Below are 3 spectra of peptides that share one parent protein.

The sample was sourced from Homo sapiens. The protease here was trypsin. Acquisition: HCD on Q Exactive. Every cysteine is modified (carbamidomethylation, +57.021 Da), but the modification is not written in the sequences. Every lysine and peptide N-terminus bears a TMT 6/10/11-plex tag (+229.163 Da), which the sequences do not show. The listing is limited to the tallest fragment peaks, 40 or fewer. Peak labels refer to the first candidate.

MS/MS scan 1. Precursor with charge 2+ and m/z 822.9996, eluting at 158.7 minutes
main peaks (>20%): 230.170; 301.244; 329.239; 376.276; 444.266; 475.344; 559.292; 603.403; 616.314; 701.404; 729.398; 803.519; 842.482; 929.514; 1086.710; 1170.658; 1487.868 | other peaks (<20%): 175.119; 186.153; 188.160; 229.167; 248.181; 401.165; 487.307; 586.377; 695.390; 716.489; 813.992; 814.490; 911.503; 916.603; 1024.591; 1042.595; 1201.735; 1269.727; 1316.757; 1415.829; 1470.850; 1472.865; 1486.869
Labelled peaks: 376.276 -> y_1 | 475.344 -> y_2 | 603.403 -> y_3 | 716.489 -> y_4 | 803.519 -> y_5 | 916.603 -> y_6 | 1086.710 -> y_8 | 1201.735 -> y_9 | 1316.757 -> y_10 | 329.239 -> b_1 | 444.266 -> b_2 | 559.292 -> b_3 | 616.314 -> b_4 | 729.398 -> b_5 | 842.482 -> b_6 | 929.514 -> b_7 | 1042.595 -> b_8 | 1170.658 -> b_9 | 1269.727 -> b_10 | 586.377 -> y_3-NH3 | 911.503 -> b_7-H2O | 1024.591 -> b_8-H2O | 301.244 -> a_1 | 701.404 -> a_5 | 813.992 -> prec-H2O^2+ | 814.490 -> prec-NH3^2+ | 401.165 -> internal-DDGL | 230.170 -> whole tag
Leading candidate: VDDGLISLQVK
Confidence: 99%

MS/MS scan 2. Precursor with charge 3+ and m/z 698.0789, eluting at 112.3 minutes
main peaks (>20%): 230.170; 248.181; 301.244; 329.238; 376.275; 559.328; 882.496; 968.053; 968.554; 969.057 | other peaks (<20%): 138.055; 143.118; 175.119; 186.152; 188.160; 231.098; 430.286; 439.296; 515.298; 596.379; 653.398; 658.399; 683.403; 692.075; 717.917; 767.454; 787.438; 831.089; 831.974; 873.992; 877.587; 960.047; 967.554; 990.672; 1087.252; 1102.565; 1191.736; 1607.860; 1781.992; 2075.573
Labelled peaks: 376.275 -> y_1 | 877.587 -> y_4 | 439.296 -> y_4^2+ | 990.672 -> y_5 | 1191.736 -> y_8 | 596.379 -> y_8^2+ | 653.398 -> y_9^2+ | 717.917 -> y_10^2+ | 767.454 -> y_11^2+ | 831.974 -> y_12^2+ | 882.496 -> y_13^2+ | 329.238 -> b_1 | 430.286 -> b_2 | 559.328 -> b_3 | 658.399 -> b_4 | 787.438 -> b_5 | 1102.565 -> b_9 | 873.992 -> y_13-NH3^2+ | 301.244 -> a_1 | 692.075 -> prec-H2O^3+ | 231.098 -> internal-TE | 230.170 -> whole tag
Leading candidate: VTEVENGGSLGSKK
Confidence: 99%

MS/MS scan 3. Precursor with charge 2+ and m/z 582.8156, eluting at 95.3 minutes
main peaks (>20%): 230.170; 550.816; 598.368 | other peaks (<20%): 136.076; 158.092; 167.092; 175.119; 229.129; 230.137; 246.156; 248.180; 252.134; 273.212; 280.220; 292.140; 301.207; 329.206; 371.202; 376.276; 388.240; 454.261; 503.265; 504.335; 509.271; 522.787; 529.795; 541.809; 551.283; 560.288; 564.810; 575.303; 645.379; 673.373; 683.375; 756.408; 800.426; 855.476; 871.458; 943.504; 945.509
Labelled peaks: 175.119 -> y_1 | 246.156 -> y_2 | 301.207 -> b_1 | 388.240 -> b_2 | 503.265 -> b_3 | 560.288 -> b_4 | 673.373 -> b_5 | 158.092 -> y_1-NH3 | 229.129 -> y_2-NH3 | 598.368 -> y_6-CH4SO | 800.426 -> y_8-CH4SO | 756.408 -> b_6-CH4SO | 855.476 -> b_7-CH4SO | 273.212 -> a_1 | 645.379 -> a_5 | 550.816 -> prec-CH4SO^2+ | 230.170 -> whole tag
Leading candidate: ASDGIM(ox)VAR
Confidence: 99%

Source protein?
Pyruvate kinase PKM (PKM, P14618).

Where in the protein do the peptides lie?
VDDGLISLQVK (176-186), VTEVENGGSLGSKK (194-207), ASDGIMVAR (286-294).

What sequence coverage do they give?
In residues: 34 of 531, or 6%.